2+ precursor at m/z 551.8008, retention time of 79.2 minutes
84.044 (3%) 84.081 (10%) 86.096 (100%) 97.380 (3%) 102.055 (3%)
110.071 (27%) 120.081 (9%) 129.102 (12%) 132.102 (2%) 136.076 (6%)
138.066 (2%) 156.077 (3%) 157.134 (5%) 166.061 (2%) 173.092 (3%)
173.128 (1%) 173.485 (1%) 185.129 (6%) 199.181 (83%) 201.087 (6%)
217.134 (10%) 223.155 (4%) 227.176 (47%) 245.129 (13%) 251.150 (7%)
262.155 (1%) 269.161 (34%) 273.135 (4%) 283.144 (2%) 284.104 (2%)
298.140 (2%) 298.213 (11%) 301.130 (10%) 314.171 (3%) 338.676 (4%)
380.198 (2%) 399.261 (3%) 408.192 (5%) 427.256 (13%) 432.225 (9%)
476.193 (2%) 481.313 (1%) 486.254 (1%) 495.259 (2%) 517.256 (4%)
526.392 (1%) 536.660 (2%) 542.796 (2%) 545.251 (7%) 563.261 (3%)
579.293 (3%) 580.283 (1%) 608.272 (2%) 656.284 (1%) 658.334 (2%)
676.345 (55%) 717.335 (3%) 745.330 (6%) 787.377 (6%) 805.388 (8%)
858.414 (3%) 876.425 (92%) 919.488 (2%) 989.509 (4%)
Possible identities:
#1 LIAEPFYHL | 0.99
Modifications: none
Calculated monoisotopic mass: 1101.5859 Da
Precursor error: +1.1 ppm
Share of listed intensity explained: 89%
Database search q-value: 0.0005
From protein: Protein polybromo-1 (PBRM1, Q86U86)
Species: Homo sapiens
Fragment annotation: 84.044 = imm(E-H2O); 86.096 = imm(L/I); 102.055 = imm(E); 110.071 = imm(H); 120.081 = imm(F); 132.102 = y1; 136.076 = imm(Y); 157.134 = int IA-CO; 173.092 = int AE-CO; 185.129 = int IA; 199.181 = a2; 201.087 = int AE; 217.134 = int PF-CO; 227.176 = b2; 245.129 = int PF; 251.150 = y2-H2O; 269.161 = y2; 273.135 = int YH-CO; 298.140 = int AEP; 298.213 = b3; 301.130 = int YH; 314.171 = int IAE; 338.676 = y5²⁺; 399.261 = a4; 408.192 = int PFY; 427.256 = b4; 432.225 = y3; 486.254 = b8²⁺; 495.259 = y8²⁺; 542.796 = prec-H2O²⁺; 545.251 = int PFYH; 579.293 = y4; 676.345 = y5; 787.377 = y6-H2O; 805.388 = y6; 858.414 = y7-H2O; 876.425 = y7; 989.509 = y8

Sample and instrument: Organism(s): Homo sapiens. HLA-I complexes from SK-N-MC/HLA-A*02:01 cells were immunoprecipitated (bb7.2 then w6/32) and acid-eluted. Peptides were fractionated on monolithic C18 RP-HPLC into pools, then analysed label-free on an Orbitrap Fusion. The sample: run type: fraction series; strain: SK-N-MC expressing HLA-A*02:01; material: cells; health: Ewing sarcoma; treatment: interferon gamma; dose: 100 IU/mL; time: 24 h; extract: HLA class I peptides (bb7.2 immunoprecipitation); fraction: 9. Digestion protocol: none (no protease). Measured on Orbitrap Fusion (HCD).